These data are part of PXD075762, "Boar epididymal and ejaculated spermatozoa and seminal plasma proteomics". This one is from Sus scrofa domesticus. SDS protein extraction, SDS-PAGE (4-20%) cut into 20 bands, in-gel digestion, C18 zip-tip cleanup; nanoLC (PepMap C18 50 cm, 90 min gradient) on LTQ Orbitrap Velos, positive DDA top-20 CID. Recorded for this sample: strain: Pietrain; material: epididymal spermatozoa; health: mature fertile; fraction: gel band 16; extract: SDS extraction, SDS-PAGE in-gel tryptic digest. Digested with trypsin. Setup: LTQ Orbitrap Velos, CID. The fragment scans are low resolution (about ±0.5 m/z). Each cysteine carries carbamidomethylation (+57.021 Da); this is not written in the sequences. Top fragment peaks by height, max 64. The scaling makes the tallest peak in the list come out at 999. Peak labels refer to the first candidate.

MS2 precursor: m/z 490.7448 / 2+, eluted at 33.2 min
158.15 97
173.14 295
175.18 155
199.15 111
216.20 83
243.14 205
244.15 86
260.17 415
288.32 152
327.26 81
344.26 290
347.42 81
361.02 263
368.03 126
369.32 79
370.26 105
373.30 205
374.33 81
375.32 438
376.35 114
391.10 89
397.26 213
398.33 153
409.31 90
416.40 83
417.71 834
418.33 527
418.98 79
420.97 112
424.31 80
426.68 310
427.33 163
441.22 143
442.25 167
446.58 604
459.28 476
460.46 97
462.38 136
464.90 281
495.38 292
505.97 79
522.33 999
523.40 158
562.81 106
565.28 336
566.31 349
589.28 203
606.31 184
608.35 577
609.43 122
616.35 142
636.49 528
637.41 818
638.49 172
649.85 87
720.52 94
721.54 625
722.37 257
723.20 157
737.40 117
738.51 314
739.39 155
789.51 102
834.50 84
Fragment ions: y1 +R (175.18), y2 +I (288.32), y3 +S (375.32), y4 +F (522.33), y5 +D (637.41), y6 +T (738.51), y7²⁺ +N (426.68), b3 +AGN (243.14), b4 +T (344.26), b5 +D (459.28), b6 +F (606.31), y1-NH3 (158.15), y7-H2O (834.50), b5-H2O (441.22), b5-NH3 (442.25), b6-NH3 (589.28), y3 iso1 (376.35), b5 iso1 (460.46), y4 iso1 (523.40), y5 iso1 (638.49), y6 iso1 (739.39)
Leading candidate: AGNTDFSIR
Chance of being right: 0.99
PTMs: none; Calculated monoisotopic mass: 979.4723 Da; Matched intensity: 38%; Bond coverage: 7 of 8; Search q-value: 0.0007; Order not fixed by the main ion series: A1-G2